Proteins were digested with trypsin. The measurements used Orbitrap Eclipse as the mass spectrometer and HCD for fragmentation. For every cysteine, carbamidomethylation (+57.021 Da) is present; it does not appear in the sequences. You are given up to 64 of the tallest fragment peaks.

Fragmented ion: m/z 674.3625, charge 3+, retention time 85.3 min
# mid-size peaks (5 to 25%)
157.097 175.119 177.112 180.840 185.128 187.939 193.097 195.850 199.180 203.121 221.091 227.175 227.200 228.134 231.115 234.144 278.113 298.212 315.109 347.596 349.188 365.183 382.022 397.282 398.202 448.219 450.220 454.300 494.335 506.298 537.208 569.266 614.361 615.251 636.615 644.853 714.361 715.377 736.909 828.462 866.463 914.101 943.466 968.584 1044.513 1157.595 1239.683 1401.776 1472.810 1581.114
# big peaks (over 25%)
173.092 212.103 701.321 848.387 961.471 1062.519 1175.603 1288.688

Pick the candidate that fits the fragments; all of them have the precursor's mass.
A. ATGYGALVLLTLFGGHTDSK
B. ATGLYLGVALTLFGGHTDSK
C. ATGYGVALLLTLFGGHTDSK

C.

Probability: 0.99
Assigned peaks: 1062.519: y10 | 848.387: y8 | 1175.603: y11 | 701.321: y7 | 961.471: y9 | 1288.688: y12 | 212.103: b3-H2O | 173.092: b2 | 228.134: int(GVA) | 193.097: int(GY-CO) | 234.144: y2 | 1472.810: y14 | 715.377: b8-H2O | 298.212: int(ALL) | 278.113: int(GYG) | 1157.595: y11-H2O | 185.128: int(AL) | 828.462: b9-H2O | 1044.513: y10-H2O | 450.220: y4 | 644.853: y12++ | 1401.776: y13 | 736.909: y14++ | 943.466: y9-H2O | 199.180: int(LL-CO) | 227.175: int(LL) | 397.282: int(VALL) | 569.266: y5-H2O | 157.097: int(GV) | 221.091: int(GY)